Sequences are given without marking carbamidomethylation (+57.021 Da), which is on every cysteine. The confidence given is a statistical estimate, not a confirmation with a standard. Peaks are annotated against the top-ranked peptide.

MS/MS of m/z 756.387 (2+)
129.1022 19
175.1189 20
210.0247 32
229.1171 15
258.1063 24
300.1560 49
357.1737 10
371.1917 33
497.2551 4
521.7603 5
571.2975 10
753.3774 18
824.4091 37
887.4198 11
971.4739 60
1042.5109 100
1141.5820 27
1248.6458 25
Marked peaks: 175.1189: y1, 229.1171: b2, 258.1063: int(DAA), 300.1560: b3, 357.1737: int(DAAV), 371.1917: b4, 497.2551: y4, 521.7603: y9++, 571.2975: y10++, 753.3774: y6, 824.4091: y7, 971.4739: y8, 1042.5109: y9, 1141.5820: y10
Ranked matches:
1) LDAAVAFAQQHNAR (confidence 99%)
Mods: none | Molecular formula: C65H102N22O20 | Explained intensity: 83% | Bonds covered: 9 of 13 | From protein: Hydrolase or acyltransferase (PP_0408, Q88QT0) | Location: 203-216 | Organism: Pseudomonas putida | Measured neutral mass: 1510.759 Da | Order not fixed by the main ion series: L1-D2, H11-A13

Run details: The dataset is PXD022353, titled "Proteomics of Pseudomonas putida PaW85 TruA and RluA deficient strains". The origin of the sample is Pseudomonas putida KT2440. Conditions of this sample: strain: PaW85 (KT2440 isogenic); material: whole cells; genotype: truA deletion; medium: M9 glucose + casamino acids; time: mid-log phase. Proteins were subjected to digestion with trypsin. Tandem mass spectra were obtained on LTQ Orbitrap XL.